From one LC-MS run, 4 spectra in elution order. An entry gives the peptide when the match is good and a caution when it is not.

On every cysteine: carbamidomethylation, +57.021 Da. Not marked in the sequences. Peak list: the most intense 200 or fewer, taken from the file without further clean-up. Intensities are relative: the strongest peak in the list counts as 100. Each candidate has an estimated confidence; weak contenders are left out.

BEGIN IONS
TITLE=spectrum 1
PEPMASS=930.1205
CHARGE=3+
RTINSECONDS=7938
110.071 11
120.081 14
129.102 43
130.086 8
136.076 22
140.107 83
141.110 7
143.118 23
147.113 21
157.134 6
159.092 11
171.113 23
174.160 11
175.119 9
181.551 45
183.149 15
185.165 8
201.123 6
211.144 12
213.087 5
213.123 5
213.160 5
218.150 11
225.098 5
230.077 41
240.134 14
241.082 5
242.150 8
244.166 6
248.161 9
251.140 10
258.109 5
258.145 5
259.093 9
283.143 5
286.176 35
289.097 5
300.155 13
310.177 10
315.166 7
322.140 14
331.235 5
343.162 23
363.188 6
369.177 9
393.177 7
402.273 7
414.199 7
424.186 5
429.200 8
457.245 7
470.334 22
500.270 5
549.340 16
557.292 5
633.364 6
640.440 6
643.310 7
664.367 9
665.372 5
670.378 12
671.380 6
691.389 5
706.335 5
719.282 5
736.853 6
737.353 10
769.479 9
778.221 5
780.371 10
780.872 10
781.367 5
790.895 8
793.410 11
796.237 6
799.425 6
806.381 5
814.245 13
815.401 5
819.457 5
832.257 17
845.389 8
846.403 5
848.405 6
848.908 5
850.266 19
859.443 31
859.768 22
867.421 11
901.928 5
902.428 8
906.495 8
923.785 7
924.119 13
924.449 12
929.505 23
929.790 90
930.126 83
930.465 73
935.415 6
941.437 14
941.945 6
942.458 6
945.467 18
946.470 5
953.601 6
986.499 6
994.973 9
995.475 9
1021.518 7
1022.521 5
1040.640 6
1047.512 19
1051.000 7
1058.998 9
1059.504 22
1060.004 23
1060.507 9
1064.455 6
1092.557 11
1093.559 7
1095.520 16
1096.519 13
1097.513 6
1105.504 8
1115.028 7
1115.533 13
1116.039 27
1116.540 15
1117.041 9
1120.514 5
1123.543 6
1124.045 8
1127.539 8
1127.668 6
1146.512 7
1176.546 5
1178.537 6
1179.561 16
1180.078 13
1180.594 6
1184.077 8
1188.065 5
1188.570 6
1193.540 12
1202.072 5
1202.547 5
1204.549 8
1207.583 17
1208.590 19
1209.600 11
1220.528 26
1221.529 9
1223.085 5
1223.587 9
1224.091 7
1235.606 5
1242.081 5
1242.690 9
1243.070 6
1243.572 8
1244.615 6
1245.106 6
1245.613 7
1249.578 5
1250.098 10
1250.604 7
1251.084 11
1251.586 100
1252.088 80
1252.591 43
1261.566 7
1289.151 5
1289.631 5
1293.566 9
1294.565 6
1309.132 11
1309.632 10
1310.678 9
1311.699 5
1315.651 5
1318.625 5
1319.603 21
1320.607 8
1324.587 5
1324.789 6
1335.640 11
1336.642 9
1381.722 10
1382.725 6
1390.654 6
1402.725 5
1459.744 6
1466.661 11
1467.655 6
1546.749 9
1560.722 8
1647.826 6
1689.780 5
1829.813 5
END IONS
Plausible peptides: {"AVEEKIEWLESHQ[Deamidated]DADIEDFK[Propionyl]AK via the M+1 peak": "good"}
Interpreted peaks:
ion	m/z
y1	147.113
y2	218.150
y3	402.273
y4	549.340
y5	664.367
y6	793.410
y7	906.495
y8	1021.518
y9	1092.557
y10	1207.583
y12^2	737.353
y13	1560.722
y14	1689.780
y14^2	845.389
y15^2	901.928
y16^2	994.973
y17^2	1059.504
y18^2	1116.039
y19^2	1180.078
y20^2	1244.615
y21^2	1309.132
b2	171.113
b3	300.155
b4	429.200
b5	557.292
b6	670.378
b7	799.425
b13^2	790.895
b14^2	848.405
b16^2	941.437
b20^2	1193.540
y1-H2O	129.102
y1-NH3	130.086
y2-NH3	201.123
y11-H2O	1318.625
y11-NH3	1319.603
y20-H2O^2	1235.606
a2	143.118
parent-H2O^3	923.785
parent-NH3^3	924.119
parent^3	929.790
internal EEKI	500.270
H immonium	110.071
F immonium	120.081
W immonium	159.092
y5+i	665.372
b6+i	671.380
b14^2+i	848.908
y15^2+i	902.428
parent-NH3^3+i	924.449
parent^3+i	930.126
parent^3+2i	930.465
b16^2+i	941.945
y16^2+i	995.475
y8+i	1022.521
y17^2+i	1060.004
y17^2+2i	1060.507
y9+i	1093.559
y18^2+i	1116.540
y18^2+2i	1117.041
y10+i	1208.590
y10+2i	1209.600
y20^2+i	1245.106
y20^2+2i	1245.613
y21^2+i	1309.632
y11-NH3+i	1320.607

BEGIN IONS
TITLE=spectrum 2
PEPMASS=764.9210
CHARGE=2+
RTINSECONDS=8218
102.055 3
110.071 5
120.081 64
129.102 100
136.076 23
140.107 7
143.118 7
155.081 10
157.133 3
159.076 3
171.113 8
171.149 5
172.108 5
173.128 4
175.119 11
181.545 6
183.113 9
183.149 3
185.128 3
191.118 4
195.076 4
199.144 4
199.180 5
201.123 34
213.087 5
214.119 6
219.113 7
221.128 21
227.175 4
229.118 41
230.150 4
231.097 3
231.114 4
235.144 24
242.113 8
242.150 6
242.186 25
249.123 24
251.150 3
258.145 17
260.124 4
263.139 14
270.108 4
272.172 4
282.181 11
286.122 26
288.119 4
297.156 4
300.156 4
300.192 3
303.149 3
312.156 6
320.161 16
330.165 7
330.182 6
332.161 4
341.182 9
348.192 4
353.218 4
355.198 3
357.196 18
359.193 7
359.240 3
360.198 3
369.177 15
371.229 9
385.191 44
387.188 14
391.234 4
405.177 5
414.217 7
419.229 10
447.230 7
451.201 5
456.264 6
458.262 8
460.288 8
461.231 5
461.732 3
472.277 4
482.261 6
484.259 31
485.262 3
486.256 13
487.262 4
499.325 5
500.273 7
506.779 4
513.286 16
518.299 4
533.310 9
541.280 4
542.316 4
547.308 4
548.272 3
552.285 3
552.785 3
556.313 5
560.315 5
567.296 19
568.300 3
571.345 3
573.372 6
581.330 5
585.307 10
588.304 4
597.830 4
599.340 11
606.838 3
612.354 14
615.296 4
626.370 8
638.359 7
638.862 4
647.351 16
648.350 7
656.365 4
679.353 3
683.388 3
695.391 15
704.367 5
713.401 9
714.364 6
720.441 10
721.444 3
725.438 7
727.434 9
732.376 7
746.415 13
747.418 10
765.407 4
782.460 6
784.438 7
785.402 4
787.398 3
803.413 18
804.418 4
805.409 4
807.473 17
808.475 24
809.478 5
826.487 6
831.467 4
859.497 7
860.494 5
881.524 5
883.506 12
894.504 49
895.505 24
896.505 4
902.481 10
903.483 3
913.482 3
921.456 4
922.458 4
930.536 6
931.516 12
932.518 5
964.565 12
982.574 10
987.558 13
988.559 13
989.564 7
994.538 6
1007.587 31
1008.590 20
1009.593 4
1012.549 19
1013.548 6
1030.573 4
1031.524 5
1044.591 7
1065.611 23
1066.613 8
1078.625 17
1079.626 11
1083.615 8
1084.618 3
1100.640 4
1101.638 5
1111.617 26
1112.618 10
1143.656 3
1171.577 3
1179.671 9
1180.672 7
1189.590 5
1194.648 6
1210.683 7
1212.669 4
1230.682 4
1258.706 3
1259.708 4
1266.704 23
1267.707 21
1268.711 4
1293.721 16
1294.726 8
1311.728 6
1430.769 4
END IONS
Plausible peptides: {"VYSTALSSFLTK[Propionyl]R": "good"}
Interpreted peaks:
ion	m/z
y1	175.119
y2	359.240
y3	460.288
y4	573.372
y5	720.441
y6	807.473
y7	894.504
y8	1007.587
y9	1078.625
y10	1179.671
y11	1266.704
b2	263.139
y10-H2O^2	581.330
b3-H2O	332.161
b7-H2O	704.367
a2	235.144
internal STA-H2O	242.113
internal STA	260.124
internal SFL-H2O	330.182
internal SFL	348.192
internal ALSS	359.193
F immonium	120.081
Y immonium	136.076
internal ALSS+i	360.198
y5+i	721.444
y7+i	895.505
y7+2i	896.505
y8+i	1008.590
y8+2i	1009.593
y9+i	1079.626
y10+i	1180.672
y11+i	1267.707
y11+2i	1268.711

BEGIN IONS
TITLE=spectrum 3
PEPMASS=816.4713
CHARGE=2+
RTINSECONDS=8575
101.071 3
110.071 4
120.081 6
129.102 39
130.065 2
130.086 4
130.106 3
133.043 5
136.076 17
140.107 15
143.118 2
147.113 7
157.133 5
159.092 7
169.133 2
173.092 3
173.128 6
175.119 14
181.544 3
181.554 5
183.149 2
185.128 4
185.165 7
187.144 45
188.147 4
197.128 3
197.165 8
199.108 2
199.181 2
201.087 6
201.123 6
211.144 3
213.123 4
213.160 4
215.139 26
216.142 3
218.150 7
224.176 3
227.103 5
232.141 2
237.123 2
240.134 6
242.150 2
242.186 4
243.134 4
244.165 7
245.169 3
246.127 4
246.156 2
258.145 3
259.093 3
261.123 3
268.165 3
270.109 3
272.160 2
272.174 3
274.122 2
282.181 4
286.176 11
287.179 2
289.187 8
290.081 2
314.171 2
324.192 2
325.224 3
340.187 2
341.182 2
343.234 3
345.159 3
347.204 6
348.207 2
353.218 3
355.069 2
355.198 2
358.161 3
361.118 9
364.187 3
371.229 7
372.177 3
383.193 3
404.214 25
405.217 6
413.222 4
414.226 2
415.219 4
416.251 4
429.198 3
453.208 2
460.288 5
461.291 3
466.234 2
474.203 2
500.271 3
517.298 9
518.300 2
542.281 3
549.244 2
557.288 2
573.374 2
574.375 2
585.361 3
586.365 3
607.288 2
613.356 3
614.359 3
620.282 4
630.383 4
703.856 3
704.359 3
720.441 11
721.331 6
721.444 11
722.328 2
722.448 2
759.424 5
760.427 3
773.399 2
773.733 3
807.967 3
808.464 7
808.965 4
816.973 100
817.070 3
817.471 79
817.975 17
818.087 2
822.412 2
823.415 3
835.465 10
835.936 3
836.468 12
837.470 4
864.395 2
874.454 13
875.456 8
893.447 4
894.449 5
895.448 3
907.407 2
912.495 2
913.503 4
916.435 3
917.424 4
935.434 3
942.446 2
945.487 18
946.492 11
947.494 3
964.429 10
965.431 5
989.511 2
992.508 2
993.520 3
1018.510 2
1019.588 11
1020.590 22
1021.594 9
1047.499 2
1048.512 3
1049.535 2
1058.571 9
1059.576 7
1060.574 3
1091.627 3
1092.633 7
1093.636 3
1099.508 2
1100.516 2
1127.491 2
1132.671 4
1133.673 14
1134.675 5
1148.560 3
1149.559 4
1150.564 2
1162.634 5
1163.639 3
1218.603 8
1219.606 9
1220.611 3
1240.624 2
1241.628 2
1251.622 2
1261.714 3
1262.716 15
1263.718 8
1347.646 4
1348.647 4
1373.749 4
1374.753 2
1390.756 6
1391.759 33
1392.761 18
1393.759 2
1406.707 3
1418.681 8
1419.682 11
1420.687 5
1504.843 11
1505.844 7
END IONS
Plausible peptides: {"KIEEIK[Propionyl]DFLLTAR": "tentative"}
Interpreted peaks:
ion	m/z
y1	175.119
y2	246.156
y3	347.204
y4	460.288
y5	573.374
y6	720.441
y7	835.465
y8	1019.588
y9	1132.671
y10	1261.714
y11	1390.756
b2	242.186
b3	371.229
b4	500.271
b5	613.356
b7	912.495
b2-H2O	224.176
b3-H2O	353.218
a3	343.234
a5	585.361
F immonium	120.081
y3+i	348.207
y4+i	461.291

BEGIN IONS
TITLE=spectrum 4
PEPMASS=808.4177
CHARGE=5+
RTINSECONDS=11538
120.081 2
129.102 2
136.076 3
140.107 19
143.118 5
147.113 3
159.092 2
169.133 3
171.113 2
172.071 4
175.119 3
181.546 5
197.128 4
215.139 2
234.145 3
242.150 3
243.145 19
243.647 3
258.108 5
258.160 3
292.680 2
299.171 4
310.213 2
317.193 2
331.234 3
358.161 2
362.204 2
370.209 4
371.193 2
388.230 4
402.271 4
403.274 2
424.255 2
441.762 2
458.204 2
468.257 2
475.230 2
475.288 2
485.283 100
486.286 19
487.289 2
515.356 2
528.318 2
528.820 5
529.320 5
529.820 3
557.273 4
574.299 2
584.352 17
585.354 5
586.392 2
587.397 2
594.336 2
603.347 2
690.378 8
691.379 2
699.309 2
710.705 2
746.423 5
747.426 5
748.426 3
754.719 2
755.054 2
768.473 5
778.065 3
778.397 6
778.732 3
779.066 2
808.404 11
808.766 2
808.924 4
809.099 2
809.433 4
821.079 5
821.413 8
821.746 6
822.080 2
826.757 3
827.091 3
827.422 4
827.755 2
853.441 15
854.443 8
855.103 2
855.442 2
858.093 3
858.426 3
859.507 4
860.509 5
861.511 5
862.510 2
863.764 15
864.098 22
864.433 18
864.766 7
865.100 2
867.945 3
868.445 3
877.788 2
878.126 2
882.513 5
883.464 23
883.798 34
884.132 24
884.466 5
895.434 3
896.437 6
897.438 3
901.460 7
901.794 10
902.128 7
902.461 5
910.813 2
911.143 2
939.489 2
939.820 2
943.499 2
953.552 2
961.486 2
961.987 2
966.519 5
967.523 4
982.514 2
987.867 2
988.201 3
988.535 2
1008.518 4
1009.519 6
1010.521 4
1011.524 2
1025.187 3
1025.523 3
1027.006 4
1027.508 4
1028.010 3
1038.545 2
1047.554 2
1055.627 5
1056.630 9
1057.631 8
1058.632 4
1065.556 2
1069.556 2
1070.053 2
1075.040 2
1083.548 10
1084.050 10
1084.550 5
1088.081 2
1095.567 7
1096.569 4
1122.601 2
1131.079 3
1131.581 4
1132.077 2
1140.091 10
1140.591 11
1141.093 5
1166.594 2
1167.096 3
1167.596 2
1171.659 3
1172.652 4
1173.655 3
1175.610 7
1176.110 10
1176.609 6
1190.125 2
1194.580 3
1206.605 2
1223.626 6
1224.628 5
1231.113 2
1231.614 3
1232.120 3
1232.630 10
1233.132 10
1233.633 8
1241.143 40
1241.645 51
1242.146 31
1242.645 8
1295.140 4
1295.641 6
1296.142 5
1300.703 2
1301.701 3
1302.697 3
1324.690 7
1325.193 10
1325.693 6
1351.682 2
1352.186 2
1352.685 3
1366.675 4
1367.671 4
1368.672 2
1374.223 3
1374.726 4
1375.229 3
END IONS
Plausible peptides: {"GITGVEDKESWHGKPLPK[Propionyl]NMAEQIIQEIYSQIQSK": "fair", "GITGVEDK[Propionyl]ESWHGKPLPKNMAEQIIQEIYSQIQSK": "speculative"}
Interpreted peaks under the best match:
ion	m/z
y1	147.113
y2	234.145
y3	362.204
y4	475.288
y5	603.347
y6	690.378
y7	853.441
y8	966.519
y9	1095.567
y10	1223.626
b2	171.113
b16^2	867.945
b19^2	1065.556
b19^3	710.705
b20^2	1131.079
b21^2	1166.594
b21^3	778.065
b22^2	1231.113
b22^3	821.079
b23^2	1295.140
b23^3	863.764
b24^2	1351.682
b24^3	901.460
y1-H2O	129.102
y10-NH3	1206.605
a2	143.118
Y immonium	136.076
W immonium	159.092
y6+i	691.379
b21^3+i	778.397
b21^3+2i	778.732
b21^3+3i	779.066
b22^3+i	821.413
b22^3+2i	821.746
b22^3+3i	822.080
y7+i	854.443
y7+2i	855.442
b23^3+i	864.098
b23^3+2i	864.433
b23^3+3i	864.766
b16^2+i	868.445
b24^3+i	901.794
b24^3+2i	902.128
b24^3+3i	902.461
y8+i	967.523
y9+i	1096.569
b20^2+i	1131.581
b20^2+2i	1132.077
b21^2+i	1167.096
b21^2+2i	1167.596
y10+i	1224.628
b22^2+i	1231.614
b22^2+2i	1232.120
b23^2+i	1295.641
b23^2+2i	1296.142
b24^2+i	1352.186
b24^2+2i	1352.685

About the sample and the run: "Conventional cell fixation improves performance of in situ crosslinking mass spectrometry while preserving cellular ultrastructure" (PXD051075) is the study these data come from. The study's record names Escherichia coli and Homo sapiens. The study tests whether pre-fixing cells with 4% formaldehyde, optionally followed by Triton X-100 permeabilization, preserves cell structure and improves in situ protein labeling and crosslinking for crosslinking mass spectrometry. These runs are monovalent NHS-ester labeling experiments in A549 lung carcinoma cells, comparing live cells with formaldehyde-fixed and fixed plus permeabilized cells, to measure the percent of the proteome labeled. The sample: strain: A549; material: cells; treatment: 4% formaldehyde fixation; dose: 1 mM labeling reagent; time: 30 min labeling; medium: Ham's F-12K with 10% FBS. The enzyme used for digestion was trypsin. The peptide ions were fragmented by HCD; the mass spectrometer was Orbitrap Eclipse.